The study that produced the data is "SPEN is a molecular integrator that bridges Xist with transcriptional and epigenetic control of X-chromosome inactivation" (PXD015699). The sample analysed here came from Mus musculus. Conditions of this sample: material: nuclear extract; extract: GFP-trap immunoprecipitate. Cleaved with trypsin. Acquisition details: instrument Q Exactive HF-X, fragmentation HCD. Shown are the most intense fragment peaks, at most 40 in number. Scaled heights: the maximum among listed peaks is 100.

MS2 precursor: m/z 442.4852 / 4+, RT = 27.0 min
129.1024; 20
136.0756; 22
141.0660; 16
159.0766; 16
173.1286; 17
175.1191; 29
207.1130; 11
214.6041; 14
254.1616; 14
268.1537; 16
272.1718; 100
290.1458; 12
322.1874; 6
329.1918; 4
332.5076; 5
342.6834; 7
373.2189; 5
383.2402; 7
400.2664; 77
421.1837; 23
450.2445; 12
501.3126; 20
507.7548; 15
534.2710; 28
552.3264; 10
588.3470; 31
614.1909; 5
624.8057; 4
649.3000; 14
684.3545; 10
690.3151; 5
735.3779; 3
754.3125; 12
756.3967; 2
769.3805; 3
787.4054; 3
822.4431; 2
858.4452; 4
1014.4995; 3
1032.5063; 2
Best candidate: EFRKPEASSFSTPRK - near certain
Precursor error: +0.3 ppm | Organism: Mus musculus | Order not fixed by the main ion series: E1-E6, P13-K15
Identified fragments: y1-H2O = 129.1024, y3-NH3 = 383.2402, y3 = 400.2664, y4 = 501.3126, b9-H2O++ = 507.7548, y5 = 588.3470, b11-H2O++ = 624.8057, b6 = 787.4054, y7 = 822.4431, b7 = 858.4452, b9-H2O = 1014.4995, b9 = 1032.5063